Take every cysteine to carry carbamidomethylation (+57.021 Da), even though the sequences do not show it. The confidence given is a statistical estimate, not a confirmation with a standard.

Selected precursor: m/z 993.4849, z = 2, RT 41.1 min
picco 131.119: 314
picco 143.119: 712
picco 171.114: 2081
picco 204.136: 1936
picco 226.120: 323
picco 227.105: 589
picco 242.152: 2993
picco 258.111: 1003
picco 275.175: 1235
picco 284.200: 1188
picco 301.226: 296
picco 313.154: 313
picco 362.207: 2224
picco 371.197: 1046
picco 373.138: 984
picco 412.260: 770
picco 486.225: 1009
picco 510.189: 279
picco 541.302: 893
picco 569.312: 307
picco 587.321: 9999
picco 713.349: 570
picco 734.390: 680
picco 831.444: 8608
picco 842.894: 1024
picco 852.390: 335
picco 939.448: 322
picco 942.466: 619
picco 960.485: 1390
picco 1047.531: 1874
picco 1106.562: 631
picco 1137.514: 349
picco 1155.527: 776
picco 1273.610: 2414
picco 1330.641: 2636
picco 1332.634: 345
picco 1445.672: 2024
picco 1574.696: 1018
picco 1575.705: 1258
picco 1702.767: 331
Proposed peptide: AVLQEDGPESEPFPQSAGK
Estimated probability: 0.99
Modifications: none | Elemental formula: C86H132N22O32 | Monoisotopic mass: 1984.9378 Da | Error: +8.8 ppm | Share of listed intensity explained: 96% | Protein's organism: Homo sapiens
Peak labels: y6 (587.32); y8 (831.44); int(LQ) (242.15); y13 (1330.64); y12 (1273.61); y4 (362.21); b2 (171.11); y14 (1445.67); y2 (204.14); y10 (1047.53); y9 (960.49); y15 isotope (1575.71); y3 (275.18); b3 (284.20); int(LQE) (371.20); y16-H2O++ (842.89); y15 (1574.70); int(LQED) (486.23); int(QE) (258.11); int(QED) (373.14); b5 (541.30); b11 (1155.53); b4 (412.26); a2 (143.12); y7 (734.39); y9-H2O (942.47); int(PE) (227.11); b7 (713.35); b11-H2O (1137.51); y16 (1702.77); int(PQ) (226.12); b9 (939.45); int(PQS) (313.15); y6-H2O (569.31)

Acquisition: The sample under study is from Homo sapiens. Dissociation method: HCD.